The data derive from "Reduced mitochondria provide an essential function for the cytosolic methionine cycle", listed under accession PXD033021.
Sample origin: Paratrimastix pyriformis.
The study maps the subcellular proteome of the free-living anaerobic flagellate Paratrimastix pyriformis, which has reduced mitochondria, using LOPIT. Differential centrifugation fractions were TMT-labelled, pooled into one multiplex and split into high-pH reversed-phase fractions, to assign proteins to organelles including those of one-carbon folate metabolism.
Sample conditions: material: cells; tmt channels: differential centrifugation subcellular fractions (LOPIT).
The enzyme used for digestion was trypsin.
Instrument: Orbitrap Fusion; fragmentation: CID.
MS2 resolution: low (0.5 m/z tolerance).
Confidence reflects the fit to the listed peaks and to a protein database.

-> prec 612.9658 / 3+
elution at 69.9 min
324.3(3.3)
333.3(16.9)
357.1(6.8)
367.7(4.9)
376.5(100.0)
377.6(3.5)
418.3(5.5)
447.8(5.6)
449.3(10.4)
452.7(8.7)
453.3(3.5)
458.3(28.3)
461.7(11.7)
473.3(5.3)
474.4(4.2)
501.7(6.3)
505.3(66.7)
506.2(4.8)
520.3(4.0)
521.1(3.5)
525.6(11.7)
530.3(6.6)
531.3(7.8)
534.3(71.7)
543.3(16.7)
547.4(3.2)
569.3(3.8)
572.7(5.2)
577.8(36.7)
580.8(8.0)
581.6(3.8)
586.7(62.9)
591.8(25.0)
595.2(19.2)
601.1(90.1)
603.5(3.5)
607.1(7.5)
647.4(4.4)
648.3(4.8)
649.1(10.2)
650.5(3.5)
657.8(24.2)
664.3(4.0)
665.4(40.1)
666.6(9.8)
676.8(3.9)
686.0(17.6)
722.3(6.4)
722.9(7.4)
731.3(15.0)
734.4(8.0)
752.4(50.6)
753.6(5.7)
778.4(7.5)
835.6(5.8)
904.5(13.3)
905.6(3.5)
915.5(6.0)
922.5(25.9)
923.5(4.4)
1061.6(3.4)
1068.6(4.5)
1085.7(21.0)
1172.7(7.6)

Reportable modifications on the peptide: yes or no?
Yes. Mods: a TMT 6/10/11-plex tag on the N-terminus, carbamidomethylation on C10 and a TMT 6/10/11-plex tag on K12.

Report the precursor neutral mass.
From (m/z − 1.00728) × 3 we get 1835.876 Da.

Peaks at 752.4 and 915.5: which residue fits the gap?
The spacing comes out at 163.1. That corresponds to tyrosine (Y), residue mass 163.1.

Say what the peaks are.
y1 +K[TMT6plex] at 376.5; y2 +E at 505.3; y3 +C[Carbamidomethyl] at 665.4; y3++ at 333.3; y4 +S at 752.4; y5 +Y at 915.5; y5++ at 458.3; y6++ +S at 501.7; y7++ +G at 530.3; b4 at 664.3; b5 +N at 778.4; b6 +G at 835.6; b6++ at 418.3; b7 +S at 922.5; b7++ at 461.7; b8 +Y at 1085.7; b8++ at 543.3; b9 +S at 1172.7; b9++ at 586.7; b11++ +C[Carbamidomethyl]E at 731.3; y4-H2O at 734.4; b7-H2O at 904.5; b7-H2O++ at 452.7; b8-H2O++ at 534.3; b9-H2O++ at 577.8; b10-H2O++ at 657.8; y1 13C at 377.6; y2 13C at 506.2; y4 13C at 753.6; b7-H2O 13C at 905.6; b7 13C at 923.5

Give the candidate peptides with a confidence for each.
[TMT6plex]-AFESNGSYSC[Carbamidomethyl]EK[TMT6plex]
ID confidence: near certain
Not ruled out: n/a

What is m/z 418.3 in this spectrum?
Ion b6++ is the peak at m/z 418.3: the first 6 residues (AFESNG), charge 2+.